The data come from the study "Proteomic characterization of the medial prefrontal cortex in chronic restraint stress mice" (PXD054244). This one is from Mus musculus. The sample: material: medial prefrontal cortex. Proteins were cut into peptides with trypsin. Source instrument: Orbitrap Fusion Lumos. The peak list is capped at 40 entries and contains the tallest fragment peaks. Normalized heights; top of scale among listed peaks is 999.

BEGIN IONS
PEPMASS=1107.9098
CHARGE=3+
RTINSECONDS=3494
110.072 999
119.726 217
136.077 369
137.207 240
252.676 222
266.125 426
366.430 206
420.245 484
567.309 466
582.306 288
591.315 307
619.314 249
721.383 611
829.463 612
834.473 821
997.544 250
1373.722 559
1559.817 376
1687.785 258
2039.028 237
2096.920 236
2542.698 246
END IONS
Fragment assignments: H immonium (110.072) | b5 (834.473) | y7 (829.463) | b4 (721.383) | y12 (1373.722) | b1 (420.245) | b2 (567.309) | internal-HQ (266.125) | y13 (1559.817) | Y immonium (136.077) | b6 (997.544) | y5 (619.314)
Top candidate: (+304.21)-DFPGIYTTINAHQWSETVQPIMEALR [fairly high, 90%]
Modifications: a TMTpro tag on the N-terminus | Calculated mass: 3320.6824 Da | Mass error: +7.6 ppm | Share of listed intensity explained: 72% | Bond coverage: 9 of 25 | Protein: COP9 signalosome complex subunit 8 (Cops8, Q8VBV7) | Protein positions: 85-110 | Species: Mus musculus | Neutral mass: 3320.708 Da